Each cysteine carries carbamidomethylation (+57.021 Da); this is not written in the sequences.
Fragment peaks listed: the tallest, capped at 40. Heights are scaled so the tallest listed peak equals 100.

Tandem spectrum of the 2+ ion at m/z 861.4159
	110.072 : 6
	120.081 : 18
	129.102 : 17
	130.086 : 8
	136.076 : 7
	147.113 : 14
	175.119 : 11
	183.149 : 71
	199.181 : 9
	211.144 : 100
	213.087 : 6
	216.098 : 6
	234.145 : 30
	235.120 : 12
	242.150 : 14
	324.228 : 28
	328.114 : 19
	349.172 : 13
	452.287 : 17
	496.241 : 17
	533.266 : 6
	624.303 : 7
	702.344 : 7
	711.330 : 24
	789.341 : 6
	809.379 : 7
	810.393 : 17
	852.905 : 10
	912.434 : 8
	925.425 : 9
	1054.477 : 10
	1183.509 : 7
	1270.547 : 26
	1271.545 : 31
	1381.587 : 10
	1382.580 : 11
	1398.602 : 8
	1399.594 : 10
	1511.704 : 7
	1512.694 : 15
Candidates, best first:
1. PLLQSEEDVSQFDSK (prob. 0.99)
Formula: C74H116N18O29; Error: +1.0 ppm; Matched intensity: 82%; Bonds covered: 13 of 14; Protein match: Ribosomal protein S6 kinase beta-1 (RPS6KB1, P23443); Protein's organism: Homo sapiens; Stretches of unproven order: P1-L2
Interpreted peaks:
211.144 b2
183.149 a2
1271.545 y11 isotope
234.145 y2
324.228 b3
1270.547 y11
711.330 y6
120.081 imm. F
496.241 y4
810.393 y7
452.287 b4
129.102 y1-H2O
147.113 y1
242.150 int LQ
349.172 y3
1382.580 y12-NH3 isotope
852.905 precursor-NH3 2+
1381.587 y12-NH3
1054.477 y9
1399.594 y12 isotope
925.425 y8
1398.602 y12
130.086 y1-NH3
912.434 b8
1183.509 y10
624.303 y5
216.098 int QS

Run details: The material is from Homo sapiens. Experimental condition: method: Q Exactive, LC-MS/MS. The digestion used trypsin. Ions fragmented via HCD.